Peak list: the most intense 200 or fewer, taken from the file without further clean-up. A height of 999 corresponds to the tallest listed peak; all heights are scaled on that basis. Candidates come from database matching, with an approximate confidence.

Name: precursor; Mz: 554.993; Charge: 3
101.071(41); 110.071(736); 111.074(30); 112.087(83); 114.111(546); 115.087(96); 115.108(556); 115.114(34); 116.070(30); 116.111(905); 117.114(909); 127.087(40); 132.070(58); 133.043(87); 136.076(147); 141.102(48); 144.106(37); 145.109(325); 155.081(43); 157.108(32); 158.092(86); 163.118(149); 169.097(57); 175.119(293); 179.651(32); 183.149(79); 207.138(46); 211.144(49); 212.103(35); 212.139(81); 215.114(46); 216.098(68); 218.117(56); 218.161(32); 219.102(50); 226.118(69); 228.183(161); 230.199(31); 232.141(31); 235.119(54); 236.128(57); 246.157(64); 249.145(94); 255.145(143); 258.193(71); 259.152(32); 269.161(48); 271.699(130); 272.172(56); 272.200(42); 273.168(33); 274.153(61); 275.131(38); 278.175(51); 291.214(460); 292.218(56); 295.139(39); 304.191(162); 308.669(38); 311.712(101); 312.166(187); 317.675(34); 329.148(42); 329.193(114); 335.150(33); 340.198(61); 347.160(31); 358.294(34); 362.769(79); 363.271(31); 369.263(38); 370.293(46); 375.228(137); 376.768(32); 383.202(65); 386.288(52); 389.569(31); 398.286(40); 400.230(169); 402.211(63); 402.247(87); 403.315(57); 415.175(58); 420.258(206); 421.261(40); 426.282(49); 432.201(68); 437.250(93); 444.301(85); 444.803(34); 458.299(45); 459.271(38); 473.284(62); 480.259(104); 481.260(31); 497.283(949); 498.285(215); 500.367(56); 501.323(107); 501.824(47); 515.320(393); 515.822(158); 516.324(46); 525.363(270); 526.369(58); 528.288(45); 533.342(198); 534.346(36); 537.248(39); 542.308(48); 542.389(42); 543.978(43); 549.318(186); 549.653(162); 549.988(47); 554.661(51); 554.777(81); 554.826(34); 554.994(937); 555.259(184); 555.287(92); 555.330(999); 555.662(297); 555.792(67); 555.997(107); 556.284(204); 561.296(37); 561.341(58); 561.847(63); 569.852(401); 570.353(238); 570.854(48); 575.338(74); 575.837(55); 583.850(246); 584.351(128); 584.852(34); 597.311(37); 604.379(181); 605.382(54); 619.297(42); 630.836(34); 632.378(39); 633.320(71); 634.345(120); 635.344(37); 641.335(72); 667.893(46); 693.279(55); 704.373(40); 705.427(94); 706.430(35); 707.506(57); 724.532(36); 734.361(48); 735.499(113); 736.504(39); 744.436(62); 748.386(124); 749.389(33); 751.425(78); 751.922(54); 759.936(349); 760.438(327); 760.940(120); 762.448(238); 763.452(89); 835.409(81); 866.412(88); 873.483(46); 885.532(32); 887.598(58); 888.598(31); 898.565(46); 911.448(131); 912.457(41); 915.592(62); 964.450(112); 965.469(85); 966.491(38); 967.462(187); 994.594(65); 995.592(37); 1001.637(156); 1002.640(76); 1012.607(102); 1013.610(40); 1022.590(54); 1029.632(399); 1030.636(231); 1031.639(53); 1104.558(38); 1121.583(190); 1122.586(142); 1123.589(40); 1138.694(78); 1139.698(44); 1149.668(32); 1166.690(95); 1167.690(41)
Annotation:
y1 +R: 175.119
y2 +P: 272.172
y3 +G: 329.193
y4 +A: 400.230
y5 +P: 497.283
y5 2+: 249.145
y6 +H: 634.345
y6 2+: 317.675
y7 +N: 748.386
y8 +Y: 911.448
y10 +PL: 1121.583
y10 2+: 561.296
b2 +[+144.1021]-KL: 386.288
b3 +R: 542.389
b3 2+: 271.699
b5 2+ +PL: 376.768
b6 +Y: 915.592
b6 2+: 458.299
b7 +N: 1029.632
b7 2+: 515.320
b8 +H: 1166.690
b8 2+: 583.850
b9 2+ +P: 632.378
b10 2+ +A: 667.893
y1-H2O: 157.108
y1-NH3: 158.092
y2-NH3: 255.145
y3-NH3: 312.166
y4-NH3: 383.202
y5-NH3: 480.259
y10-NH3: 1104.558
y11-NH3 2+: 630.836
b2-NH3: 369.263
b3-NH3: 525.363
b4-NH3 2+: 311.712
b5-NH3: 735.499
b6-NH3: 898.565
b7-NH3: 1012.607
b8-NH3: 1149.668
b8-NH3 2+: 575.338
a2: 358.294
a6: 887.598
a7: 1001.637
a8: 1138.694
prec-NH3 3+: 549.318
prec 3+: 554.994
int GP-CO: 127.087
int PA-CO: 141.102
int GP: 155.081
int PA: 169.097
int PL-CO: 183.149
int PL: 211.144
int PAG: 226.118
int HP: 235.119
int YNH: 415.175
H immonium: 110.071
R-NH3 immonium: 112.087
Y immonium: 136.076
intact tag: 145.109
tag reporter: 114.111
tag reporter: 115.108
tag reporter: 115.114
tag reporter: 116.111
tag reporter: 117.114
H immonium isotope: 111.074
b3 2+ isotope: 272.200
y5-NH3 isotope: 481.260
y5 isotope: 498.285
b7 2+ isotope: 515.822
b7 2+ 2nd isotope: 516.324
b3-NH3 isotope: 526.369
prec-NH3 3+ isotope: 549.653
prec-NH3 3+ 2nd isotope: 549.988
prec 3+ isotope: 555.330
prec 3+ 2nd isotope: 555.662
prec 3+ 3rd isotope: 555.997
b8-NH3 2+ isotope: 575.837
b8 2+ isotope: 584.351
b8 2+ 2nd isotope: 584.852
y6 isotope: 635.344
b5-NH3 isotope: 736.504
y7 isotope: 749.389
a6 isotope: 888.598
y8 isotope: 912.457
a7 isotope: 1002.640
b7-NH3 isotope: 1013.610
b7 isotope: 1030.636
b7 2nd isotope: 1031.639
y10 isotope: 1122.586
y10 2nd isotope: 1123.589
a8 isotope: 1139.698
b8 isotope: 1167.690
Interpretation: [+144.1021]-KLRPLYNHPAGPR
ID confidence: 98%
Formula: C73[13C]3H123N24[15N]O17
Bond coverage: 10 of 12
Protein: Mitochondrial pyruvate carrier 2 (Mpc2, Q9D023)
Protein positions: 27-39
Taxon: Mus musculus
Residues the ladder does not order: K1-L2, P4-L5

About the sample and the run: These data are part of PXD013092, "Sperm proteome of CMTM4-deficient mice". Source species: Mus musculus. Sample conditions: material: sperm; itraq mix: Cmtm4 knockout and wild type. Protease for the digest: trypsin. Recorded on Q Exactive.